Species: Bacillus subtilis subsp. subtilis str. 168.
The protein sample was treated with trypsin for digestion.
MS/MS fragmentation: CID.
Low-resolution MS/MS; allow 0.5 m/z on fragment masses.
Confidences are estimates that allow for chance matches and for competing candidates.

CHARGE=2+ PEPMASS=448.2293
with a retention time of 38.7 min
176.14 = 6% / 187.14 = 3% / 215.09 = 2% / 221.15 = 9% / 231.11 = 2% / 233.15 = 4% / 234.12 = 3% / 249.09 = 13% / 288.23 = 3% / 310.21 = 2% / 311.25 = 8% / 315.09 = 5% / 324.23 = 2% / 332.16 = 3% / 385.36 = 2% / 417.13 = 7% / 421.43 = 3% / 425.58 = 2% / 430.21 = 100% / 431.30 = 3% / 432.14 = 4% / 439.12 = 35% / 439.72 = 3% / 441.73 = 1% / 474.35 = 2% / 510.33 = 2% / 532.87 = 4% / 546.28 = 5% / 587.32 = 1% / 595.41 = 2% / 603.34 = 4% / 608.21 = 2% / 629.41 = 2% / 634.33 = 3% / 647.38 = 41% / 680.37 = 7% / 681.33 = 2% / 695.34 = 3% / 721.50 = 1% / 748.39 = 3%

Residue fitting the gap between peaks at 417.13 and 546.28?
A difference of 129.15 is observed; it matches glutamate (E), residue mass 129.04.

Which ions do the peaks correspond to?
a2: 221.15
b2-18: 231.11
b2: 249.09
y2: 288.23
y5(2+): 324.23
b3-18: 332.16
y3: 417.13
precursor-18(2+): 439.12
y4: 546.28
b5: 608.21
y5-18: 629.41
y5: 647.38
y6: 748.39

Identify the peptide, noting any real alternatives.
FTTEELR
Confidence: confident, 99%

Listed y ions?
y2, y3, y4, y5 and y6.

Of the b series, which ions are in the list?
b2 and b5.

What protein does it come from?
4-deoxy-L-threo-5-hexosulose-uronate ketol-isomerase (kduI, P50843), residues 15 to 21.